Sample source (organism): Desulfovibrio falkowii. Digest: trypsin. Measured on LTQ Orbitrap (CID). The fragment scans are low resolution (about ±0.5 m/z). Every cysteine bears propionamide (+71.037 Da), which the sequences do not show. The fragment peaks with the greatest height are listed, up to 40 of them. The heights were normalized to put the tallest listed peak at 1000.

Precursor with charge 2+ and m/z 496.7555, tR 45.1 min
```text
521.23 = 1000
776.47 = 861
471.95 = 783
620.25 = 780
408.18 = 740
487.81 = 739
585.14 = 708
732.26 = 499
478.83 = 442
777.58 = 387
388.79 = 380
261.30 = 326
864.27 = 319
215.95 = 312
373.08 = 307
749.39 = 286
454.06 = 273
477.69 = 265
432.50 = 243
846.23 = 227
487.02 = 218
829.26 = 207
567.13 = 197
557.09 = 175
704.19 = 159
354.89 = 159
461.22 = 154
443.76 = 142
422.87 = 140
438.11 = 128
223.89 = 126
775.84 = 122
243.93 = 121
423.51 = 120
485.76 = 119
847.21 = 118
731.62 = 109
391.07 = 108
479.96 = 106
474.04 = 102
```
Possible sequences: {"AGDEVLFNK": "99%"}
Molecular formula: C44H69N11O15 | Calculated mass: 991.4975 Da | Precursor mass error: -1.0 ppm | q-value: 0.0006 | Source protein: Co-chaperonin GroES (groES, A0ABQ0E6B4) | Residues: 61-69 | Species: Desulfovibrio falkowii | Order not fixed by the main ion series: none
Fragment assignments: 215.95 is a3 | 243.93 is b3 | 261.30 is y4++ or y2 | 373.08 is b4 | 391.07 is y3-NH3 | 408.18 is y3 | 454.06 is b5-H2O | 461.22 is y8++ | 471.95 is b5 | 487.81 is parent-H2O++ | 521.23 is y4 | 567.13 is b6-H2O | 585.14 is b6 | 620.25 is y5 | 732.26 is b7 | 749.39 is y6 | 829.26 is b8-NH3 | 846.23 is b8 | 847.21 is b8 iso1 | 864.27 is y7